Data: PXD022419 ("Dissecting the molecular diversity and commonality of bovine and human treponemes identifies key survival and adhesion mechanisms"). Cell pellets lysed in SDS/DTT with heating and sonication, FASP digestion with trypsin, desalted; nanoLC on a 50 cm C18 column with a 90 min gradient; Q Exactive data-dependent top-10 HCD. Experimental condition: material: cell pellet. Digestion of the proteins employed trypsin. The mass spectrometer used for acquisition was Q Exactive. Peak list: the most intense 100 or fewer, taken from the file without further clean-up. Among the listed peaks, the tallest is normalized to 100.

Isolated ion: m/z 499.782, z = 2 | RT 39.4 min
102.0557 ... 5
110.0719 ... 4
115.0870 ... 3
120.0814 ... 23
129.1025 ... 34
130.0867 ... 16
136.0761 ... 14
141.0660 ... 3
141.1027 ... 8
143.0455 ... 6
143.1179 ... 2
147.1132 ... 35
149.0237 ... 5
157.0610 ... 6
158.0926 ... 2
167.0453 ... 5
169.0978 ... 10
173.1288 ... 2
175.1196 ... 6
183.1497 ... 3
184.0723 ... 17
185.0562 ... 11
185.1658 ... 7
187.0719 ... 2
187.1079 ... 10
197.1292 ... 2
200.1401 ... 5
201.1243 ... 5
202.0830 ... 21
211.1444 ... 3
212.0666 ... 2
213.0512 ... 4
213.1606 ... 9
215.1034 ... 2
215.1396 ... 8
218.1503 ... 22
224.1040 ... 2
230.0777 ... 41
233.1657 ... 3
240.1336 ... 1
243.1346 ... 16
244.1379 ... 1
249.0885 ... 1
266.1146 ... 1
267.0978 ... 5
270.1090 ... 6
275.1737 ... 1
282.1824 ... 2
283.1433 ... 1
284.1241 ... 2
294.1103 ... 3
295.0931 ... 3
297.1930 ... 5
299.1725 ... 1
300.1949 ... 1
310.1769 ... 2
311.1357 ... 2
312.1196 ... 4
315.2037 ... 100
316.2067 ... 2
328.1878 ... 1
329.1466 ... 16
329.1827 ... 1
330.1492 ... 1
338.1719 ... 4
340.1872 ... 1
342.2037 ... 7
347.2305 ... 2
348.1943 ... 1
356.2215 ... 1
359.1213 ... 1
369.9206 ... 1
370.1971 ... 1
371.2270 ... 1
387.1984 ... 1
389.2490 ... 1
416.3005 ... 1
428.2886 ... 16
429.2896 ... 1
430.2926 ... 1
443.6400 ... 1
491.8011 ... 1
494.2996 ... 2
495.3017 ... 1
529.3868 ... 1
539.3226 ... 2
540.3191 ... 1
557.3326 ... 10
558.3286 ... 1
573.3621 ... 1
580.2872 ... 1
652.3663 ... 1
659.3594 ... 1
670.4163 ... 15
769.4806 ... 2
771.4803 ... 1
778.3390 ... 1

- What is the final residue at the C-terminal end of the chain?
  It is lysine (K).

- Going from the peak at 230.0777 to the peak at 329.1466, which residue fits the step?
  With a residue mass of 99.0684, valine (V) matches the gap of 99.0689.

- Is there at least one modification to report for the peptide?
  None to report.

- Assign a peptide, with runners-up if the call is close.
  1. NDVIEIPAK (prob. 99%)

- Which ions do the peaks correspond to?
  * 315.2037 = y3
* 230.0777 = b2
* 147.1132 = y1
* 129.1025 = y1-H2O
* 218.1503 = y2
* 202.0830 = a2
* 243.1346 = int. IE
* 329.1466 = b3
* 130.0867 = y1-NH3
* 428.2886 = y4
* 670.4163 = y6
* 169.0978 = int. PA
* 557.3326 = y5
* 187.1079 = int. DV-CO
* 213.1606 = int. VI
* 141.1027 = int. PA-CO
* 215.1396 = int. IE-CO
* 342.2037 = int. VIE
* 185.1658 = int. VI-CO
* 102.0557 = imm. E
* 200.1401 = y2-H2O
* 201.1243 = y2-NH3
* 297.1930 = y3-H2O
* 312.1196 = b3-NH3
* 213.0512 = b2-NH3
* 183.1497 = int. IP-CO
* 211.1444 = int. IP
* 215.1034 = int. DV
* 212.0666 = b2-H2O
* 311.1357 = b3-H2O
* 769.4806 = y7
* 539.3226 = y5-H2O
* 282.1824 = int. IPA
* 316.2067 = y3 isotope
* 356.2215 = int. IEI
* 328.1878 = int. DVI
* 244.1379 = int. IE isotope
* 340.1872 = int. EIP
* 330.1492 = b3 isotope
* 429.2896 = y4 isotope

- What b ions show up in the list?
  b2 and b3.